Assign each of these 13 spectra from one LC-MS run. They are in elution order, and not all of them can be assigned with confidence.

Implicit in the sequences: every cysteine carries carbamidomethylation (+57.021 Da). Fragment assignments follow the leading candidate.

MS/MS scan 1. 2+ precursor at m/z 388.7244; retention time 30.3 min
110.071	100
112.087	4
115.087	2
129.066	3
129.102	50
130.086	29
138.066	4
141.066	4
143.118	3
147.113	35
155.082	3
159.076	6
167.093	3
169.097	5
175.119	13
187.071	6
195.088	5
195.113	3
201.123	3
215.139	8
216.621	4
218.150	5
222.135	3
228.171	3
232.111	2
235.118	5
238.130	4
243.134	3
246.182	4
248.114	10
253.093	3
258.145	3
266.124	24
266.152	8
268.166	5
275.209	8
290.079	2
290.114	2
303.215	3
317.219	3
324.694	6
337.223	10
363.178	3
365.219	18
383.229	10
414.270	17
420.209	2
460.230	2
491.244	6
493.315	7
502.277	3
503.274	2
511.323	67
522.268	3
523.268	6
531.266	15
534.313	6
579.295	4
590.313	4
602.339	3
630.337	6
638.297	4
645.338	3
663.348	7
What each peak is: 147.113 = y1 +K | 246.182 = y2 +V | 317.219 = y3 +A | 414.270 = y4 +P | 511.323 = y5 +P | 324.694 = y6^2 +H | 129.066 = b2 +AG | 266.124 = b3 +H | 363.178 = b4 +P | 460.230 = b5 +P | 531.266 = b6 +A | 630.337 = b7 +V | 129.102 = y1-H2O | 130.086 = y1-NH3 | 228.171 = y2-H2O | 248.114 = b3-H2O | 238.130 = a3 | 503.274 = a6 | 602.339 = a7 | 167.093 = internal GH-CO | 169.097 = internal PA | 195.088 = internal GH | 195.113 = internal PP | 235.118 = internal HP | 266.152 = internal PPA | 268.166 = internal PAV | 365.219 = internal PPAV | 110.071 = imm. H
Best hit: AGHPPAVK - confident
Monoisotopic mass: 775.4341 Da | Matched intensity: 72%

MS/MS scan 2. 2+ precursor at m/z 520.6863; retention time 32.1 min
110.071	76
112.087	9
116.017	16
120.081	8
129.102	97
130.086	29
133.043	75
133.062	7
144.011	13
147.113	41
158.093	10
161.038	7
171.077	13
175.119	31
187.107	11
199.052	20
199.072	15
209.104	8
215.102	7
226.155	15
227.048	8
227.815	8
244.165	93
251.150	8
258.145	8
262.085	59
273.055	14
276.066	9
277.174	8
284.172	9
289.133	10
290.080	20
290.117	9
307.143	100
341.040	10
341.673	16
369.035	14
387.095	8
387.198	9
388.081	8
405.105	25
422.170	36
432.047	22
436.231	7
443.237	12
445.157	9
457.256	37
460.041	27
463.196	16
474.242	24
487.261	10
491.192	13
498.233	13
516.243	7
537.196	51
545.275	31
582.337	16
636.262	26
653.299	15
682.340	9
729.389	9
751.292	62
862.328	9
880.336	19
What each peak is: 147.113 = y1 +K | 307.143 = y2 +C | 422.170 = y3 +D | 537.196 = y4 +D | 636.262 = y5 +V | 751.292 = y6 +D | 880.336 = y7 +E | 290.080 = b2 +CE | 405.105 = b3 +D | 129.102 = y1-H2O | 130.086 = y1-NH3 | 289.133 = y2-H2O | 290.117 = y2-NH3 | 862.328 = y7-H2O | 387.095 = b3-H2O | 133.043 = a1 | 262.085 = a2 | 445.157 = internal DVDD
Best hit: CEDVDDCK - confident
Monoisotopic mass: 1039.3587 Da | Matched intensity: 48%

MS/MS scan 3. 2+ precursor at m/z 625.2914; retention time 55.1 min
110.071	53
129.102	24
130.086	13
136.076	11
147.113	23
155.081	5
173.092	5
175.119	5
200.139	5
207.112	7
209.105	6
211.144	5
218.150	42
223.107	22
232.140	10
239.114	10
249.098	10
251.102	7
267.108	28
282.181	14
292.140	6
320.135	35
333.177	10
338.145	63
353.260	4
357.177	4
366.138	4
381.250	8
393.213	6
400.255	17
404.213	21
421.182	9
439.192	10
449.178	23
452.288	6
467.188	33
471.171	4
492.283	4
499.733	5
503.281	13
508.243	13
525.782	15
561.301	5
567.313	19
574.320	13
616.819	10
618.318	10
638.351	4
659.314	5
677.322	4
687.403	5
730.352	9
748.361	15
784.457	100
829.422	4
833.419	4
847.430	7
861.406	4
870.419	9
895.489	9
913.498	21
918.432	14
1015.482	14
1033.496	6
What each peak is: 175.119 = y1 +R | 232.140 = y2 +G | 561.301 = y5 +TID | 618.318 = y6 +G | 861.406 = y8 +NE | 918.432 = y9 +G | 1015.482 = y10 +P | 508.243 = y10^2 | 499.733 = y10-NH3^2 | 207.112 = a2 | 136.076 = imm. Y
Best hit: AYPGNEGTIDGR - fairly confident
Monoisotopic mass: 1248.5735 Da | Matched intensity: 11%
Likely co-fragmented peptide: EAHEPLAVADAK [z=2] - 147.113 = y1 | 218.150 = y2 | 333.177 = y3 | 338.145 = b3 | 404.213 = y4 | 467.188 = b4 | 503.281 = y5 | 574.320 = y6 | 677.322 = b6 | 687.403 = y7 | 748.361 = b7 | 784.457 = y8 | 847.430 = b8 | 913.498 = y9 | 1033.496 = b10

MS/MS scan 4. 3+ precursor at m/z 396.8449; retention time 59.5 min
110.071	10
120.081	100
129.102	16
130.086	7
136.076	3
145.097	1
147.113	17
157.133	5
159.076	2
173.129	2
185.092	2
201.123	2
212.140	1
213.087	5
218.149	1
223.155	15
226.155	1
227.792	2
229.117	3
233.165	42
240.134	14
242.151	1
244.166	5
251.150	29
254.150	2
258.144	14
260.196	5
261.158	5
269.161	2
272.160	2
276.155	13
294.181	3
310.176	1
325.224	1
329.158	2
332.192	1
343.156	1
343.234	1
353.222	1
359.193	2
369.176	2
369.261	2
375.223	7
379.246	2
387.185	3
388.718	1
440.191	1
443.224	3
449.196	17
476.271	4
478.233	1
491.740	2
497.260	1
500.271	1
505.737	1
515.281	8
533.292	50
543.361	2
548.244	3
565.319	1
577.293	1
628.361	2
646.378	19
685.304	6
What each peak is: 147.113 = y1 +K | 244.166 = y2 +P | 478.233 = y4 +SM[+15.9949] | 577.293 = y5 +V | 129.102 = y1-H2O | 130.086 = y1-NH3 | 226.155 = y2-H2O | 110.071 = imm. H
Best hit: MPDMHVSM[+15.9949]PK - fairly confident
Monoisotopic mass: 1187.5137 Da | Matched intensity: 12%
Likely co-fragmented peptide: FLGTVEK [z=2] - 261.158 = b2 | 276.155 = y2 | 375.223 = y3 | 476.271 = y4 | 533.292 = y5 | 646.378 = y6

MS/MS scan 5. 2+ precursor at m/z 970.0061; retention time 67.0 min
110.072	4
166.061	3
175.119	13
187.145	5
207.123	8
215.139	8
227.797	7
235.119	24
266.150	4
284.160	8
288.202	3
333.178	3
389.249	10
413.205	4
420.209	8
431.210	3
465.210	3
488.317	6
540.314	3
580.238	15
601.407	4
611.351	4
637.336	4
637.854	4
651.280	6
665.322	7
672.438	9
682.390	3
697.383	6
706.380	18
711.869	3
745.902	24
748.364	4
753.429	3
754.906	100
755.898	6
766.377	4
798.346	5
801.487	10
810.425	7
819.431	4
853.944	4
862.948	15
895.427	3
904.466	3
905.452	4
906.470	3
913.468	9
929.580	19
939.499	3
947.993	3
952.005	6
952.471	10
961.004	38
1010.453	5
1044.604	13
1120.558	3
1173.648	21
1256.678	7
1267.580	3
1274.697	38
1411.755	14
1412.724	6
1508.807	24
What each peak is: 175.119 = y1 +R | 288.202 = y2 +I | 389.249 = y3 +T | 488.317 = y4 +V | 601.407 = y5 +L | 672.438 = y6 +A | 801.487 = y7 +E | 929.580 = y8 +K | 1044.604 = y9 +D | 1173.648 = y10 +E | 1274.697 = y11 +T | 637.854 = y11^2 | 1411.755 = y12 +H | 706.380 = y12^2 | 1508.807 = y13 +P | 754.906 = y13^2 | 819.431 = y14^2 +E | 862.948 = y15^2 +S | 913.468 = y16^2 +T | 215.139 = b2 +LT | 431.210 = b4 +SE | 665.322 = b6 +PH | 766.377 = b7 +T | 895.427 = b8 +E | 1010.453 = b9 +D | 1267.580 = b11 +KE | 1256.678 = y11-H2O | 697.383 = y12-H2O^2 | 745.902 = y13-H2O^2 | 810.425 = y14-H2O^2 | 853.944 = y15-H2O^2 | 904.466 = y16-H2O^2 | 284.160 = b3-H2O | 413.205 = b4-H2O | 748.364 = b7-H2O | 187.145 = a2 | 961.004 = precursor-H2O^2 | 207.123 = internal PH-CO | 235.119 = internal PH | 465.210 = internal EPHT | 580.238 = internal PHTED | 110.072 = imm. H
Best hit: LTSEPHTEDKEALVTIR - confident
Monoisotopic mass: 1938.0058 Da | Matched intensity: 84%

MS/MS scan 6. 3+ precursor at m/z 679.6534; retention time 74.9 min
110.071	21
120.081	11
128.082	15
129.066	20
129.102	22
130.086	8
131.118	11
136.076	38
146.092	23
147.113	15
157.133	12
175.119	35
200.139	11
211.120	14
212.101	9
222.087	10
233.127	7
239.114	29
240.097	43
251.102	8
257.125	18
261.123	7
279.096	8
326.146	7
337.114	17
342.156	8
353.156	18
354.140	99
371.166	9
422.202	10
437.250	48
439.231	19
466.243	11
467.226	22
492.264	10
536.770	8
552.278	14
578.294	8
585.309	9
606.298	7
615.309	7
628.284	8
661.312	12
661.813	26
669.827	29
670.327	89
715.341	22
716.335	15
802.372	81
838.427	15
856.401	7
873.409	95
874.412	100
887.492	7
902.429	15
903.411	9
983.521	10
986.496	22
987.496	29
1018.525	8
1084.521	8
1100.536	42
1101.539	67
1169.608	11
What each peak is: 147.113 = y1 +K | 536.770 = y10^2 | 1169.608 = y11 +P | 585.309 = y11^2 | 129.102 = y1-H2O | 130.086 = y1-NH3 | 873.409 = y17-H2O^2 | 110.071 = imm. H | 120.081 = imm. F | 136.076 = imm. Y
Best hit: LCDASFSSPAVAQAHYQGK - tentative
Likely co-fragmented peptide: QQNLASYDYVR [z=2] - 175.119 = y1 | 257.125 = b2 | 371.166 = b3 | 437.250 = y3 | 552.278 = y4 | 715.341 = y5 | 802.372 = y6 | 986.496 = y8 | 1100.536 = y9

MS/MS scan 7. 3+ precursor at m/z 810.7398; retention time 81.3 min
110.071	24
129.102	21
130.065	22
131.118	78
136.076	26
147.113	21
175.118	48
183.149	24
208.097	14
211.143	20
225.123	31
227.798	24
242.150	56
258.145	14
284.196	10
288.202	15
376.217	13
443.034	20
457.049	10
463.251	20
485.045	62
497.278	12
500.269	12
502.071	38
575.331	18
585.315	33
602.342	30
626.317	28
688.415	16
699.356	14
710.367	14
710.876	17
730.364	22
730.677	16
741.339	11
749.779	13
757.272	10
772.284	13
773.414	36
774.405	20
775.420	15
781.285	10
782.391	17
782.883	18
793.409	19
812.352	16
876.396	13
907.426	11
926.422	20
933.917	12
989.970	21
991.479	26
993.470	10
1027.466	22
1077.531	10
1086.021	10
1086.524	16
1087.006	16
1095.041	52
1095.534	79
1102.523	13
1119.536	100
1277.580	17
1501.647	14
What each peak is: 147.113 = y1 +K | 376.217 = y3 +TQ | 463.251 = y4 +S | 626.317 = y5 +Y | 741.339 = y6 +D | 926.422 = y8 +GQ | 1027.466 = y9 +T | 1277.580 = y11 +SY | 1501.647 = y13 +SH | 876.396 = y15^2 +HL | 989.970 = y17^2 +LN | 1095.041 = y19^2 +PL | 242.150 = b2 +LQ | 129.102 = y1-H2O | 258.145 = y2-NH3 | 1086.021 = y19-H2O^2 | 1086.524 = y19-NH3^2 | 225.123 = b2-NH3 | 575.331 = internal PLLNH | 688.415 = internal PLLNHL | 110.071 = imm. H | 136.076 = imm. Y | 1095.534 = y19^2 isotope
Best hit: LQPLLNHLSHSYTGQDYSTQK - confident
Monoisotopic mass: 2429.1975 Da | Matched intensity: 37%

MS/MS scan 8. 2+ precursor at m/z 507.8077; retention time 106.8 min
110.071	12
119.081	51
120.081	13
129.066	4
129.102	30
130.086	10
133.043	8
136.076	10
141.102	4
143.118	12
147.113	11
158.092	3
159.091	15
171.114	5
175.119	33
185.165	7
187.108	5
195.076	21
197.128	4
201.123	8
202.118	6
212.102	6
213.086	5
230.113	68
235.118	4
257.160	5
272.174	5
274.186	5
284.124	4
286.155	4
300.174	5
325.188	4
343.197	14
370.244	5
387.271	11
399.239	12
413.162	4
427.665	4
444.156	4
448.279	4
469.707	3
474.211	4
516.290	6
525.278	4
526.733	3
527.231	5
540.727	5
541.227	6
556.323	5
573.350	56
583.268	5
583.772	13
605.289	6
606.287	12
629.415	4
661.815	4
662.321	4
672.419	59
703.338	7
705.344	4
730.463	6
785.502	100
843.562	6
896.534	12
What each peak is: 175.119 = y1 +R | 274.186 = y2 +V | 387.271 = y3 +L | 573.350 = y4 +W | 672.419 = y5 +V | 785.502 = y6 +L | 230.113 = b2 +TQ | 343.197 = b3 +L | 158.092 = y1-NH3 | 257.160 = y2-NH3 | 370.244 = y3-NH3 | 556.323 = y4-NH3 | 896.534 = y7-NH3 | 212.102 = b2-H2O | 213.086 = b2-NH3 | 325.188 = b3-H2O | 202.118 = a2 | 286.155 = internal VW | 399.239 = internal LVW | 159.091 = imm. W
Best hit: TQLVWLVR - confident
Monoisotopic mass: 1013.6022 Da | Matched intensity: 55%

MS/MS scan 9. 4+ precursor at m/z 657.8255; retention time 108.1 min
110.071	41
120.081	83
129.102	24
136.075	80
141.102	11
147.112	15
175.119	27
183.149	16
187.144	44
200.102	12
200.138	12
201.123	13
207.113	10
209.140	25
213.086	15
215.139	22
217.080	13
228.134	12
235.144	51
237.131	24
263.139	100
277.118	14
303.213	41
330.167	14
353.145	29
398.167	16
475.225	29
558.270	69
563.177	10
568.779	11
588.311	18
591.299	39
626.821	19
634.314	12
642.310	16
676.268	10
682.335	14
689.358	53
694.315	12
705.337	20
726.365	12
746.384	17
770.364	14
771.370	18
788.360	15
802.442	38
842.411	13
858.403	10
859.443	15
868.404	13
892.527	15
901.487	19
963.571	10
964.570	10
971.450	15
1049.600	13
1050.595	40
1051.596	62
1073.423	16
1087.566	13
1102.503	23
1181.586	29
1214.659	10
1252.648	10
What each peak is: 175.119 = y1 +R | 303.213 = y2 +K | 634.314 = y5 +SED | 771.370 = y6 +H | 842.411 = y7 +A | 971.450 = y8 +E | 1181.586 = y10 +PI | 591.299 = y10^2 | 626.821 = y11^2 +A | 726.365 = y13^2 +AQ | 217.080 = b2 +TD | 330.167 = b3 +I | 558.270 = b5 +LD | 788.360 = b7 +TE | 682.335 = y12-NH3^2 | 770.364 = b7-H2O | 110.071 = imm. H | 120.081 = imm. F
Best hit: TDILDTEIFEAQAPIEAHSEDKR - confident
Monoisotopic mass: 2627.2715 Da | Matched intensity: 32%

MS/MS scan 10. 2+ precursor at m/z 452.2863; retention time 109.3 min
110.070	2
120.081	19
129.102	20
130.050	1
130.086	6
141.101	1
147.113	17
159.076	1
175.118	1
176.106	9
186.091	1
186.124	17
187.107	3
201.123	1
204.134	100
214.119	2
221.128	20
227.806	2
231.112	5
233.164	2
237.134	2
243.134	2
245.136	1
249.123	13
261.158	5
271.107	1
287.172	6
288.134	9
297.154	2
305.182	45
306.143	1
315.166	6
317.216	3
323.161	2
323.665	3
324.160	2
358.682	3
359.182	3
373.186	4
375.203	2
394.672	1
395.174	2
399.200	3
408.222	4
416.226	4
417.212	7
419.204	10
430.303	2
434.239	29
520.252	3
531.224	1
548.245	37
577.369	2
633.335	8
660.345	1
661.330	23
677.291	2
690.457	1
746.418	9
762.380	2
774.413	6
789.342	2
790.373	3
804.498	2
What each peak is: 147.113 = y1 +K | 204.134 = y2 +G | 317.216 = y3 +L | 430.303 = y4 +I | 577.369 = y5 +F | 690.457 = y6 +L | 804.498 = y7 +N | 214.119 = b2 +VN | 129.102 = y1-H2O | 130.086 = y1-NH3 | 187.107 = y2-NH3 | 186.124 = a2 | 375.203 = internal NLF | 120.081 = imm. F
Best hit: VNLFILGK - confident
Monoisotopic mass: 902.5589 Da | Matched intensity: 39%

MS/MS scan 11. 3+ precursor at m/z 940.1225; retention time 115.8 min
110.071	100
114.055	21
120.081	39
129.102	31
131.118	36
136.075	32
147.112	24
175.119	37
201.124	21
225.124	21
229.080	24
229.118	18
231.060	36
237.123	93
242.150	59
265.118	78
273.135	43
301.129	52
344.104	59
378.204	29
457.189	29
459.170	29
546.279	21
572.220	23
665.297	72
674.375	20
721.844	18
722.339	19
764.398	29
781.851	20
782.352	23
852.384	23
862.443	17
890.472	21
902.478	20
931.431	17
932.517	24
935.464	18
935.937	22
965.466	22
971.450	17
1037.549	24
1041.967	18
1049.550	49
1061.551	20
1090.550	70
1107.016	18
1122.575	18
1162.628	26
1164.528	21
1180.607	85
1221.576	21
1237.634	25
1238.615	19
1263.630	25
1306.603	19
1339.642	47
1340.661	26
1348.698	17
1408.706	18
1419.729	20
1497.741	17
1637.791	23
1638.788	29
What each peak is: 147.112 = y1 +K | 764.398 = y6 | 1263.630 = y11 | 935.464 = y17^2 | 301.129 = b2 +HY | 665.297 = b12^2 | 721.844 = b13^2 +L | 935.937 = b17^2 | 971.450 = b18^2 +A | 129.102 = y1-H2O | 931.431 = b8-H2O | 273.135 = a2 | 110.071 = imm. H | 120.081 = imm. F | 136.075 = imm. Y | 722.339 = b13^2 isotope
Best hit: HYVGELYSHGADLLGEEAIFQVQDK - fairly confident
Monoisotopic mass: 2817.3610 Da | Matched intensity: 28%
Likely co-fragmented peptide: LQSSDGEIFEVDVEIAK [z=2] - 242.150 = b2 | 674.375 = y6 | 902.478 = y8 | 1049.550 = y9 | 1162.628 = y10 | 1348.698 = y12 | 1637.791 = y15

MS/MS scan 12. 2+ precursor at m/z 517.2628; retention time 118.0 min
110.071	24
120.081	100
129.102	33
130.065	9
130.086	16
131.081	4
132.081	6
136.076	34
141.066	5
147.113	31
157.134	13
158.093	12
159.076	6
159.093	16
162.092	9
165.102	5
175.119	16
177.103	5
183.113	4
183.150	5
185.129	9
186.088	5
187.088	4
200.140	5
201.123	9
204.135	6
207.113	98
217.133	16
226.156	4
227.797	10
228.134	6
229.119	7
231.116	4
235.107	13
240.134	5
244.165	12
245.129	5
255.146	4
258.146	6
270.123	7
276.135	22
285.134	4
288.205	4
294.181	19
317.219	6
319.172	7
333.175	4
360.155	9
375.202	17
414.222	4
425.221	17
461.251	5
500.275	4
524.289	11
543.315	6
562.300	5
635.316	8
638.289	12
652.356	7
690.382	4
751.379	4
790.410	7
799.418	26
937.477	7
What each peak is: 147.113 = y1 +K | 294.181 = y2 +F | 425.221 = y3 +M | 524.289 = y4 +V | 799.418 = y6 +FQ | 235.107 = b2 +SF | 129.102 = y1-H2O | 130.086 = y1-NH3 | 635.316 = y5-NH3 | 207.113 = a2 | 200.140 = internal QV-CO | 228.134 = internal QV | 231.116 = internal VM | 276.135 = internal FQ | 375.202 = internal FQV | 120.081 = imm. F
Best hit: SFFQVMFK - confident
Monoisotopic mass: 1032.5103 Da | Matched intensity: 53%

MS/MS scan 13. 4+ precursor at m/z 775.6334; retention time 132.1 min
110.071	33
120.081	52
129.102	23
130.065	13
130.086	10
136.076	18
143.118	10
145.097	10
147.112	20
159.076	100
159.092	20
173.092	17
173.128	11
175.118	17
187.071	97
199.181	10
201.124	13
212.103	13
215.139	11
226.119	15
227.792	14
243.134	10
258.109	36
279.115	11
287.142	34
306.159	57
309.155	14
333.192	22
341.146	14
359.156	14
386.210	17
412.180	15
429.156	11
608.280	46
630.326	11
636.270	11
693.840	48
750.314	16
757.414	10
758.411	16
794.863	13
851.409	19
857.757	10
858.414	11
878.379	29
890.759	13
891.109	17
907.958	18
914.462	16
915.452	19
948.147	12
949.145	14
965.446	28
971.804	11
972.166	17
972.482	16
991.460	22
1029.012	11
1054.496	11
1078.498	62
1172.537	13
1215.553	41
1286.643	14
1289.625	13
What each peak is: 175.118 = y1 +R | 306.159 = y2 +M | 636.270 = y5 +SQD | 750.314 = y6 +N | 878.379 = y7 +Q | 991.460 = y8 +I | 1078.498 = y9 +S | 1215.553 = y10 +H | 608.280 = y10^2 | 794.863 = y13^2 +EMI | 851.409 = y14^2 +L | 907.958 = y15^2 +L | 1029.012 = y17^2 +EI | 857.757 = y21^3 | 914.462 = y23^3 +AV | 948.147 = y24^3 +T | 187.071 = b2 +DA | 258.109 = b3 +A | 359.156 = b4 +T | 1172.537 = b11 | 341.146 = b4-H2O | 412.180 = b5-H2O | 159.076 = a2 | 145.097 = internal AT-CO | 173.092 = internal AT | 173.128 = internal SI-CO | 201.124 = internal SI | 215.139 = internal EI-CO | 243.134 = internal EI | 110.071 = imm. H
Best hit: DAATAVEQEKEILLEMIHSIQNSQDMR - confident
Monoisotopic mass: 3098.5012 Da | Matched intensity: 57%

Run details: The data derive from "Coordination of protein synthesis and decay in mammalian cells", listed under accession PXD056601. The sample was sourced from Mus musculus. The peptides come from proteins digested with trypsin. The instrument was Orbitrap Exploris 480, and the fragmentation method was HCD.